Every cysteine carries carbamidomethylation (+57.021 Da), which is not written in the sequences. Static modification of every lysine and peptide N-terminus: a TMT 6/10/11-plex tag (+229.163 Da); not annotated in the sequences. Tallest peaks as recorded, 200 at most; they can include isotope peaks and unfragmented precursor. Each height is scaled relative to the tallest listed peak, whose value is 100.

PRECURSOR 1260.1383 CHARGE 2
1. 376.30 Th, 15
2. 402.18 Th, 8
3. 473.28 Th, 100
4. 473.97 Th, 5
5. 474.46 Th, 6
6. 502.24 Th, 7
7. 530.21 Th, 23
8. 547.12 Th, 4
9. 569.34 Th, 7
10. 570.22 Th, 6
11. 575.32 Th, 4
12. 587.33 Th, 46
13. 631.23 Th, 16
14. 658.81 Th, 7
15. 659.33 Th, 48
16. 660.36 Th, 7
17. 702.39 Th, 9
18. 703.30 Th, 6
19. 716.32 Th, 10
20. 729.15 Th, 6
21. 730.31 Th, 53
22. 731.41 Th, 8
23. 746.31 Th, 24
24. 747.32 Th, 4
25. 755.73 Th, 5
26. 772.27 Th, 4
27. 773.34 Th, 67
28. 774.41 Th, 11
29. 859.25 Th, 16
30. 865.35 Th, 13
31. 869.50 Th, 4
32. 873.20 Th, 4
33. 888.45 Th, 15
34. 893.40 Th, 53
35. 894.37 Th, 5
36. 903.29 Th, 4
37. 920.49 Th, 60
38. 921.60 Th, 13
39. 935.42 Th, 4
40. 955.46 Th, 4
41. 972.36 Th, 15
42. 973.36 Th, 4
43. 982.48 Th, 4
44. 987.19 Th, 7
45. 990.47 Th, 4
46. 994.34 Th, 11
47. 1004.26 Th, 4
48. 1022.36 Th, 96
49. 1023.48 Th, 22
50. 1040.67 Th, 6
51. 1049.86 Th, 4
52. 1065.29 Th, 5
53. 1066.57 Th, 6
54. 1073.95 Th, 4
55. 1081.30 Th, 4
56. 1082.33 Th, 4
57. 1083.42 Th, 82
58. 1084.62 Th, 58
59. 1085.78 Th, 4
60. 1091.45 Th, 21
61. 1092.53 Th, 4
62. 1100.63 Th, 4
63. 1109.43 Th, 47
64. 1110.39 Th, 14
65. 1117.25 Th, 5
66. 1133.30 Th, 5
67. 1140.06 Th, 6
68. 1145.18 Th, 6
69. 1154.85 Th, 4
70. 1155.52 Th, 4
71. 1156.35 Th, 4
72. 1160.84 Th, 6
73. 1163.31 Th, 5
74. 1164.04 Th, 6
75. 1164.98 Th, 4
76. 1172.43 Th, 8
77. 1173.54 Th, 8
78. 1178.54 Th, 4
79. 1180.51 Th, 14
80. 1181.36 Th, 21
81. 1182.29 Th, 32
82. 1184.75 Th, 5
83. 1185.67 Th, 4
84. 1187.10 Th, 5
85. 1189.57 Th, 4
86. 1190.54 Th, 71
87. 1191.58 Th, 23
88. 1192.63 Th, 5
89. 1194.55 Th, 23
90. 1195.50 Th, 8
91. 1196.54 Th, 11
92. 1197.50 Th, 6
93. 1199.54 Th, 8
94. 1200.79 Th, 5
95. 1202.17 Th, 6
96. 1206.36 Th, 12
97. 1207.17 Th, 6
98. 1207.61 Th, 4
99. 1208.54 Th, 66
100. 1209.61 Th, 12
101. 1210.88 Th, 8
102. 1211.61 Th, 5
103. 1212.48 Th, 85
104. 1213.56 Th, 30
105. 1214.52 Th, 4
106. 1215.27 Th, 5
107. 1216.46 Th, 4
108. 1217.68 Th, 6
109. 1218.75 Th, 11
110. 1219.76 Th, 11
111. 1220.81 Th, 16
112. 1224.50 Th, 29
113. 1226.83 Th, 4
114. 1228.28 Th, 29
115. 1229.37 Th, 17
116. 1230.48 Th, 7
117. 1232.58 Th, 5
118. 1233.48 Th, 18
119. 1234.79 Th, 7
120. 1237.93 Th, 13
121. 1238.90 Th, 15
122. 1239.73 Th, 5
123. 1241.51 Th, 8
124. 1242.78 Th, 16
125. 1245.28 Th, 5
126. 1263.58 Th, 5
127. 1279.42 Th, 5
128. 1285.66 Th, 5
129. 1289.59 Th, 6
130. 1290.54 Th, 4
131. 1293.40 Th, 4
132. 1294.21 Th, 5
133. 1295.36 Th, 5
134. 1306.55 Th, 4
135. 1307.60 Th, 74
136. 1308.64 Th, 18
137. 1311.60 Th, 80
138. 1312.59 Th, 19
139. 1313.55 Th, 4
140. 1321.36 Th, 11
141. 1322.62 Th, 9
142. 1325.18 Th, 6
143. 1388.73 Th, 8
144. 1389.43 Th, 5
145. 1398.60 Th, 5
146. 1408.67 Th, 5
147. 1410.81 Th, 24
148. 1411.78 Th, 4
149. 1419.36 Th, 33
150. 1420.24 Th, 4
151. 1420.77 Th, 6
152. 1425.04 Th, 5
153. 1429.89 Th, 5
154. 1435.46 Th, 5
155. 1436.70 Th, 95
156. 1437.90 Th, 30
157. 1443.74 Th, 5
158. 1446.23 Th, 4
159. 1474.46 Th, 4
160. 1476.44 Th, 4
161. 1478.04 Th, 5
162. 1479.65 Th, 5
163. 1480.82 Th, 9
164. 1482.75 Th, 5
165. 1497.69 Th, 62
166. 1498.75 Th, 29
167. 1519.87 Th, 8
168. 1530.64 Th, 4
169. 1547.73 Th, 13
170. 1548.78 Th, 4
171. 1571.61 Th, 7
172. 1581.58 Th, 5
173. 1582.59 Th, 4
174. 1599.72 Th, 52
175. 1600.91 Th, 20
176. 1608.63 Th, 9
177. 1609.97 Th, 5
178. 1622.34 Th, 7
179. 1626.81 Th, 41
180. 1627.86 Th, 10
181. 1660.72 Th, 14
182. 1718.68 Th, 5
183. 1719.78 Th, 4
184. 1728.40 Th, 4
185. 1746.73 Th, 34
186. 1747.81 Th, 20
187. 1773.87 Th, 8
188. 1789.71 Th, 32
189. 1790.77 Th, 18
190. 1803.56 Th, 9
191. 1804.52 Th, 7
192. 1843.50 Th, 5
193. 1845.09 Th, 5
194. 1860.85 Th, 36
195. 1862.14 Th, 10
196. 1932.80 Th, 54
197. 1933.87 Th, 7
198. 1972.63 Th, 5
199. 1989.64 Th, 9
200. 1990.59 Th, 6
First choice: TAQEAYESVVEYFGENPK
ID confidence: 99%
Elemental formula: C108[13C]8H173N23[15N]2O37; Cleavages seen: 16 of 17
Marked peaks: 376.30 y1, 402.18 b2, 473.28 y2, 502.24 a3, 530.21 b3, 569.34 y3-H2O, 587.33 y3, 631.23 a4, 659.33 b4, 660.36 b4 isotope, 702.39 a5, 716.32 y4, 730.31 b5, 731.41 b5 isotope, 773.34 y5, 774.41 y5 isotope, 865.35 a6, 893.40 b6, 894.37 b6 isotope, 920.49 y6, 921.60 y6 isotope, 994.34 a7, 1022.36 b7, 1023.48 b7 isotope, 1083.42 y7, 1091.45 b8-H2O, 1109.43 b8, 1110.39 b8 isotope, 1180.51 a9, 1190.54 b9-H2O, 1191.58 b9-H2O isotope, 1194.55 y8-H2O, 1208.54 b9, 1209.61 b9 isotope, 1212.48 y8, 1213.56 y8 isotope, 1289.59 b10-H2O, 1307.60 b10, 1308.64 b10 isotope, 1311.60 y9, 1312.59 y9 isotope, 1408.67 a11, 1410.81 y10, 1411.78 y10 isotope, 1436.70 b11, 1437.90 b11 isotope, 1497.69 y11, 1498.75 y11 isotope, 1599.72 b12, 1600.91 b12 isotope, 1626.81 y12, 1627.86 y12 isotope, 1746.73 b13, 1747.81 b13 isotope, 1789.71 y13, 1790.77 y13 isotope, 1860.85 y14, 1932.80 b15, 1933.87 b15 isotope

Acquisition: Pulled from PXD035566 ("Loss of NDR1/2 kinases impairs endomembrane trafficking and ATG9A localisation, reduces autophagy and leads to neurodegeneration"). Sample organism: Mus musculus. Sample details: strain: C57BL/6J background; material: hippocampus; time: postnatal day 20; extract: total proteome (phospho-enrichment flow-through), high-pH reversed-phase fraction; tmt mix: 5 control and 5 Ndr1/2 double knockout hippocampi; fraction: high-pH fraction 4. Digestion was done with trypsin. Note that the data were acquired on Orbitrap Eclipse with CID fragmentation. MS2 resolution: low (0.5 m/z tolerance).